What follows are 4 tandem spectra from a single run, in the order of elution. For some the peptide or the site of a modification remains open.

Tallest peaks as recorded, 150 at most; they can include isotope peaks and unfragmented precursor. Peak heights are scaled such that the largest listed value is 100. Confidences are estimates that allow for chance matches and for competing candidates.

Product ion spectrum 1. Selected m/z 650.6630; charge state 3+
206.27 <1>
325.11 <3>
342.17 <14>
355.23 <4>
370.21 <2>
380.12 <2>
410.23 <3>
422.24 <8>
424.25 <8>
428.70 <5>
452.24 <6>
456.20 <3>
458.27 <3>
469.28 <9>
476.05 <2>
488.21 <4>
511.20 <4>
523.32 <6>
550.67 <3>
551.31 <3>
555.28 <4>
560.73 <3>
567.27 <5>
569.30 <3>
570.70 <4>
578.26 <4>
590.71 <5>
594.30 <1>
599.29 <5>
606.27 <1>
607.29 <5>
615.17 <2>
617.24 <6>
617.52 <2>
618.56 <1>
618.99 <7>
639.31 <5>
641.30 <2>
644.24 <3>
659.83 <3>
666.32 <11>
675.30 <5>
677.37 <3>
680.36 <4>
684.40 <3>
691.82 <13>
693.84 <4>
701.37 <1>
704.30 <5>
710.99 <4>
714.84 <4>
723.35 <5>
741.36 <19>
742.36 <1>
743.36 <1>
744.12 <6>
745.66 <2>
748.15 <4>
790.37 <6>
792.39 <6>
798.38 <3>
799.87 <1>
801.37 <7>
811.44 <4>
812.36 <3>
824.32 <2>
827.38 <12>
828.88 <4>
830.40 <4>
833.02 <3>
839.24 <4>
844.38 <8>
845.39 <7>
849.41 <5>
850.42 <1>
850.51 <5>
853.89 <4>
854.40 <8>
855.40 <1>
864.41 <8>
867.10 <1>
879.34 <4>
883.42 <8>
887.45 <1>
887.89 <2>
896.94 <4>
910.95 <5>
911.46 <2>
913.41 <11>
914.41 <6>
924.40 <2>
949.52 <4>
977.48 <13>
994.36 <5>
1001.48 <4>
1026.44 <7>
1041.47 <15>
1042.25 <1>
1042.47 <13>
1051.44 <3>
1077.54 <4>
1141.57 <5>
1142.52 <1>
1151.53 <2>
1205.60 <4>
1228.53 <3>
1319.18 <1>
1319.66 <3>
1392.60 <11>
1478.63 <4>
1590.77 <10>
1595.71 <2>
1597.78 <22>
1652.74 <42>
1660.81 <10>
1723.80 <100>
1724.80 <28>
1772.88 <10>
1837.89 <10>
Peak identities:
mz,ion
741.36,y6
428.70,y7^2+ +N[+0.9840]
913.41,y8 +G
1041.47,y9 +Q
691.82,y12^2+ +NQV
798.38,y14^2+ +NV
1652.74,y15 +G
1723.80,y16 +A
355.23,b4
469.28,b5 +N
677.37,y6-64
792.39,y7-64
849.41,y8-64
659.83,y12-64^2+
853.89,y16-17^2+
452.24,b5-17
551.31,b6-17
342.17,internal-VNQ
742.36,y6 isotope
854.40,y16-17^2+ isotope
914.41,y8 isotope
1042.47,y9 isotope
1724.80,y16 isotope
Rank 1: LLAGNVNQVQGN[+0.9840]GRM[+15.9949]YAK, probable

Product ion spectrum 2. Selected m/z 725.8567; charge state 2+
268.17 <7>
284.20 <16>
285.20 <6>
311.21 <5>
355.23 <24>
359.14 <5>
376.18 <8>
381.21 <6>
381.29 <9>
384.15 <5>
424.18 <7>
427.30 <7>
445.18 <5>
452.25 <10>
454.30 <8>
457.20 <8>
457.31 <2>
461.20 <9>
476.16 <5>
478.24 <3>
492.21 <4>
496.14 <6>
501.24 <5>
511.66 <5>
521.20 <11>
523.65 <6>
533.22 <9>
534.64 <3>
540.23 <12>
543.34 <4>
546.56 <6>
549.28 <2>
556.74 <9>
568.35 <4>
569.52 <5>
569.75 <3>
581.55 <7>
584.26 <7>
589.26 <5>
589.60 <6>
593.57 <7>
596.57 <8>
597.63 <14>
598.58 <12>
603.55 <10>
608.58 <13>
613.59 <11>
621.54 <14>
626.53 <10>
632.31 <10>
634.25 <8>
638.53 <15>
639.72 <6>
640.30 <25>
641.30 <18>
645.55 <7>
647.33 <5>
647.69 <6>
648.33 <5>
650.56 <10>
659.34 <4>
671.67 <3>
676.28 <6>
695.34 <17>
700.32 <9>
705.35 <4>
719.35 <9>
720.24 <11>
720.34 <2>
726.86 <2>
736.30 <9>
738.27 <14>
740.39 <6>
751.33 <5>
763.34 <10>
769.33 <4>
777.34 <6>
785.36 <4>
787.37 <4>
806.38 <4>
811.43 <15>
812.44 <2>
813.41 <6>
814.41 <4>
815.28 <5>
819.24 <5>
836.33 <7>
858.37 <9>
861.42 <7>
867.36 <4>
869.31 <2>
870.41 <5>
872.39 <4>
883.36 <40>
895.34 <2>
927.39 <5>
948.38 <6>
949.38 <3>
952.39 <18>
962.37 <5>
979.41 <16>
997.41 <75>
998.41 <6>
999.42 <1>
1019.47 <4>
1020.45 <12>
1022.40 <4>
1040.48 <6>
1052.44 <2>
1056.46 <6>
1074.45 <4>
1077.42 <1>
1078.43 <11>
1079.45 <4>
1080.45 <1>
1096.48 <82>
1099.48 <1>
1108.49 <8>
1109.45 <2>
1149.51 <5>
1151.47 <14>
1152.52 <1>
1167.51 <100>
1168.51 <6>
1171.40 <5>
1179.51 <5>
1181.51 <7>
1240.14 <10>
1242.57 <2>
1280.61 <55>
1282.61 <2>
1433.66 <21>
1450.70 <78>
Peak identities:
mz,ion
376.18,y3 +NN[+0.9840]K
640.30,y5 +YT
769.33,y6 +E
883.36,y7 +N
997.41,y8 +N
1096.48,y9 +V
1167.51,y10 +A
584.26,y10^2+
1280.61,y11 +L
284.20,b3 +AVL
355.23,b4 +A
454.30,b5 +V
568.35,b6 +N
811.43,b8 +NE
751.33,y6-18
979.41,y8-18
1079.45,y9-17
540.23,y9-17^2+
1149.51,y10-18
632.31,y11-17^2+
1450.70,precursor
457.20,internal-VNNE
641.30,y5 isotope
812.44,b8 isotope
998.41,y8 isotope
999.42,y8 2nd isotope
1080.45,y9-17 isotope
1168.51,y10 isotope
Rank 1: AVLAVNNEYTNN[+0.9840]K, favoured; or AVLAVNNEYTN[+0.9840]NK, outside chance
These differ only in where the modification sits.

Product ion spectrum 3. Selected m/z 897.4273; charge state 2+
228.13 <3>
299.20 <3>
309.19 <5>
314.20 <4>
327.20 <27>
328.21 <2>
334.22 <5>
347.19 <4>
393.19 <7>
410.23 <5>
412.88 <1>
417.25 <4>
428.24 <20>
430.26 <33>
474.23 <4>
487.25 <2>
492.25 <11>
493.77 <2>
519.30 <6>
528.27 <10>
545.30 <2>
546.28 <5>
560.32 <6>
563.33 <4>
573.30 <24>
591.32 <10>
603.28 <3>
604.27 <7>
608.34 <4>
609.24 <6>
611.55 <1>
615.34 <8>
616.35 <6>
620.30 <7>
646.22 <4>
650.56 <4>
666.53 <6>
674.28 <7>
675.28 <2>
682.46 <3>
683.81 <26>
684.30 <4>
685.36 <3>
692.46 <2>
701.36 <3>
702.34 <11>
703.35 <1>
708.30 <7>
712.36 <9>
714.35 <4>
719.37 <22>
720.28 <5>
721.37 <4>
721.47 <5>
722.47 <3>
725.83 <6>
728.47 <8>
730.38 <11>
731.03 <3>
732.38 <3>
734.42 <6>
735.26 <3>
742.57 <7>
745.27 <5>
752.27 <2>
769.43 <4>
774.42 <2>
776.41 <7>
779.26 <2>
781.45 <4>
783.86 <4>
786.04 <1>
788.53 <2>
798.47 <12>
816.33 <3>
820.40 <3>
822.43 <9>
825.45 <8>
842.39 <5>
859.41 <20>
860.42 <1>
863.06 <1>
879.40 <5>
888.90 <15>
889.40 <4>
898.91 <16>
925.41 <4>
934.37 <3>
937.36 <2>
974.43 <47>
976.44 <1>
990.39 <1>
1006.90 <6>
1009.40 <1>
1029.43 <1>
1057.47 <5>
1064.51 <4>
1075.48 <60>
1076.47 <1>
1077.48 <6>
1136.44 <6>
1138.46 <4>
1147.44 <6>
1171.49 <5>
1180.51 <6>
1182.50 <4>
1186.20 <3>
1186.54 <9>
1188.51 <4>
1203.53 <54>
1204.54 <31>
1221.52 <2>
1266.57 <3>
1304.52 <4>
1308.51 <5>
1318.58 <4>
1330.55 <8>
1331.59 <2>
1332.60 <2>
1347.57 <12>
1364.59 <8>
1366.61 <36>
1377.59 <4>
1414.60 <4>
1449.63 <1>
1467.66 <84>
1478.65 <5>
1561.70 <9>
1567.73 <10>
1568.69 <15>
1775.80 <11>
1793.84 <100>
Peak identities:
mz,ion
430.26,y4
615.34,y6 +GQ
730.38,y7 +N[+0.9840]
859.41,y8 +E
974.43,y9 +D
1075.48,y10 +T
1203.53,y11 +Q
1366.61,y12 +Y
683.81,y12^2+
1467.66,y13 +T
783.86,y14^2+ +V
228.13,b2 +NL
327.20,b3 +V
428.24,b4 +T
591.32,b5 +Y
719.37,b6 +Q
820.40,b7 +T
1064.51,b9 +DE
1364.59,b12 +N[+0.9840]GQ
712.36,y7-18
842.39,y8-17
1057.47,y10-18
1186.54,y11-17
1449.63,y13-18
725.83,y13-17^2+
309.19,b3-18
410.23,b4-18
573.30,b5-18
701.36,b6-18
702.34,b6-17
1347.57,b12-17
299.20,a3
888.90,precursor-17^2+
1793.84,precursor
314.20,internal-LVT
492.25,internal-VTYQ
328.21,b3 isotope
616.35,y6 isotope
860.42,y8 isotope
889.40,precursor-17^2+ isotope
1204.54,y11 isotope
Rank 1: NLVTYQTDEN[+0.9840]GQPVSK, secure

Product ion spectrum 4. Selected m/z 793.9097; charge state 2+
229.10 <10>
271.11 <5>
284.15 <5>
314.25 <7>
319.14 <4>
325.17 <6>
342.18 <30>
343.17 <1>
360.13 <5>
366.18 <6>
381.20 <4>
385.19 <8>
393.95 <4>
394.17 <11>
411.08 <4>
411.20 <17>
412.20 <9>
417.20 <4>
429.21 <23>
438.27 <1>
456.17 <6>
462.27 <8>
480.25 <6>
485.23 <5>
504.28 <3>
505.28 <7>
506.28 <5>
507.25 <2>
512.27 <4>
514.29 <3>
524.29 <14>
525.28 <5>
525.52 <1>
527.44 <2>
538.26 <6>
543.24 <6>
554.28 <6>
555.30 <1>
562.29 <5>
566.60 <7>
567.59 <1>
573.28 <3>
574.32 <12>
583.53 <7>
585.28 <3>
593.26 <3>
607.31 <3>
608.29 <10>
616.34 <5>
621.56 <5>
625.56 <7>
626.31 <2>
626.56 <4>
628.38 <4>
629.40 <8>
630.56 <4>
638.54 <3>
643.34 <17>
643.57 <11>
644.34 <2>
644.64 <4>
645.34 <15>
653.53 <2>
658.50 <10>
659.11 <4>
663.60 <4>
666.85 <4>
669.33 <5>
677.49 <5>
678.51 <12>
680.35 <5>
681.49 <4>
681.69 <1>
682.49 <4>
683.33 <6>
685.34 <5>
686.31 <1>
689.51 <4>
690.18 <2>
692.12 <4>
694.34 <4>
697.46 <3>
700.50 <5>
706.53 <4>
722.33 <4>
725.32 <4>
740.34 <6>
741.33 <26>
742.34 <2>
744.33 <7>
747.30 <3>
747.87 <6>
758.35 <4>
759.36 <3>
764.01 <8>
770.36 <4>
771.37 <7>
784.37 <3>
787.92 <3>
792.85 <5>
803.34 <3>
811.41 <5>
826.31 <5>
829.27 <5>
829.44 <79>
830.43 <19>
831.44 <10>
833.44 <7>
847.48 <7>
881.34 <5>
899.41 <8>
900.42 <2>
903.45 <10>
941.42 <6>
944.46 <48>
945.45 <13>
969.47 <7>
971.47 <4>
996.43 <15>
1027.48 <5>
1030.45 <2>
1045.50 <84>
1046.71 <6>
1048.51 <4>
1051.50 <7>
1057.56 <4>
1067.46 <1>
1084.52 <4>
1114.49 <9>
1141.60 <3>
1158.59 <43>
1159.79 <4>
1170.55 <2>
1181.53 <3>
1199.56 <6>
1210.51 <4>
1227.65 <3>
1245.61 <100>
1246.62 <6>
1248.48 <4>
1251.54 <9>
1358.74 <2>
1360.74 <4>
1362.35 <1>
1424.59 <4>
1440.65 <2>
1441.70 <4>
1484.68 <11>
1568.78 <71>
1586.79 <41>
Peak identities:
mz,ion
574.32,y5
645.34,y6 +A
829.44,y8 +PS
944.46,y9 +D
1045.50,y10 +T
1158.59,y11 +L
1245.61,y12 +S
229.10,b2 +[+57.0215]-GN
342.18,b3 +L
429.21,b4 +S
643.34,b6 +LT
758.35,b7 +D
1084.52,b11
811.41,y8-18
1027.48,y10-18
411.20,b4-18
524.29,b5-18
525.28,b5-17
626.31,b6-17
740.34,b7-18
741.33,b7-17
1181.53,b12-17
1586.79,precursor
417.20,internal-SLTD
412.20,b4-18 isotope
644.34,b6 isotope
759.36,b7 isotope
830.43,y8 isotope
831.44,y8 2nd isotope
945.45,y9 isotope
1246.62,y12 isotope
Rank 1: [+57.0215]-GNLSLTDPSAANIEK, outside chance

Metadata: Protease used: trypsin. Instrument of acquisition: timsTOF Pro.